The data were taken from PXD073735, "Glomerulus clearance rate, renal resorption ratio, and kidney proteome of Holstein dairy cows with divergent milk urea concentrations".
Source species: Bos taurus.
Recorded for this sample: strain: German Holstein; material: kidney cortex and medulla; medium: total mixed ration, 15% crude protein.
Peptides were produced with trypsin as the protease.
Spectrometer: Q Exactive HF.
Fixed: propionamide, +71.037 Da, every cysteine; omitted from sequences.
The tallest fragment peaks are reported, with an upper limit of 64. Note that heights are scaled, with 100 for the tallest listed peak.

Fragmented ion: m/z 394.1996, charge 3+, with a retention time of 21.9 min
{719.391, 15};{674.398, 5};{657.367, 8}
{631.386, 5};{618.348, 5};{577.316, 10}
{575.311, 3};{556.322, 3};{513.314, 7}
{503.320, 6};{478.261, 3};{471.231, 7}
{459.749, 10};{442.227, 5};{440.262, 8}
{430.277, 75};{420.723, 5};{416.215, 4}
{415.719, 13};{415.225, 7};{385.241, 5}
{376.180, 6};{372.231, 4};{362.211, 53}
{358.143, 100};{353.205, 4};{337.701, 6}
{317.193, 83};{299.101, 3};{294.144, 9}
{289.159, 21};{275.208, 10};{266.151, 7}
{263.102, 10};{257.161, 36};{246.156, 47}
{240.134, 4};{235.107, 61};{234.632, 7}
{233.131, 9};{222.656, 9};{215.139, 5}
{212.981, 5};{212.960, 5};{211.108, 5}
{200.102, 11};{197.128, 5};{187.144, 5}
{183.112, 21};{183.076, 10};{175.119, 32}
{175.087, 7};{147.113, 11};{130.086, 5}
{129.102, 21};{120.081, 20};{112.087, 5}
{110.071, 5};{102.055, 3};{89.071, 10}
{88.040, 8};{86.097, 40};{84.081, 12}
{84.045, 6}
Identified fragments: y1 (147.113) | y2 (275.208) | y4 (503.320) | y5 (618.348) | y6 (719.391) | y8++ (459.749) | b2 (263.102) | y1-H2O (129.102) | y1-NH3 (130.086) | y7-H2O++ (415.225) | y7-NH3++ (415.719) | a1 (88.040) | a2 (235.107) | imm. E-H2O (84.045) | imm. K-NH3 (84.081) | imm. E (102.055) | imm. F (120.081)
Potential peptides:
1. DFAQTDVEKK (99%)
Chemical formula: C51H81N13O19
Monoisotopic mass: 1179.5772 Da
Precursor mass error: -0.2 ppm
Share of listed intensity explained: 23%
Protein match: SCGB2A2 protein (SCGB2A2, A6QPK0)
Position in protein: 49-58
Organism: Bos taurus
Neutral mass: 1179.577 Da
Order not shown by the fragments: D1-F2, A3-Q4, V7-E8